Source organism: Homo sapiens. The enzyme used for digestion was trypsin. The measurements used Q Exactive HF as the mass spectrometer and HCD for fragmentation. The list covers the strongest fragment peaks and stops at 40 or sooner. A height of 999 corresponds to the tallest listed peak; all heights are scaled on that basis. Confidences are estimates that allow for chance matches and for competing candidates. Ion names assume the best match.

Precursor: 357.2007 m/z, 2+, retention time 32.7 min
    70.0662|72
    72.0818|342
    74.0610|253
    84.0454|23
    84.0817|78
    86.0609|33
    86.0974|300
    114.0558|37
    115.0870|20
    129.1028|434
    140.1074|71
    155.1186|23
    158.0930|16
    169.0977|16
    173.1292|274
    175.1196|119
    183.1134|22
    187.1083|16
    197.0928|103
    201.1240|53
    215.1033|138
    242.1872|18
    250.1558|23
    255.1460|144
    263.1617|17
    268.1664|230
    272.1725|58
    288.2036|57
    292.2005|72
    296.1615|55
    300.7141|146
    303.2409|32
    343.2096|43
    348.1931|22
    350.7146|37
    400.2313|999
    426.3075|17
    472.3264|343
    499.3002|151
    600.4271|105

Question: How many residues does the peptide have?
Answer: The peptide has 7 residues.

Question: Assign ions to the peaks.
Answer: imm(P) 70.07, imm(V) 72.08, imm(T) 74.06, a1 86.06, b1 114.06, y1-NH3 158.09, int(AP) 169.10, int(TV-CO) 173.13, y1 175.12, int(TV-H2O) 183.11, a2 187.11, b2-H2O 197.09, int(TV) 201.12, b2 215.10, y5²⁺ 250.16, y2-NH3 255.15, y2 272.17, b3-H2O 296.16, y3 343.21, p-H2O²⁺ 348.19, y4 400.23, y5 499.30

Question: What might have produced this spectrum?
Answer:
1. [+42.0106]-ATVGAPR (almost certain)

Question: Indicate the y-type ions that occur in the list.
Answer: y1, y2, y3, y4 and y5.

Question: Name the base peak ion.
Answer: What appears at m/z 400.2313 is y4, namely the last 4 residues (GAPR), charge 1+.

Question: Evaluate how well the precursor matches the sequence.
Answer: From the calculated m/z, 357.2007, an error of +0.1 ppm follows.

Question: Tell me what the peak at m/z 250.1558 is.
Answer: Ion y5²⁺ is the peak at m/z 250.1558: the last 5 residues (VGAPR), charge 2+.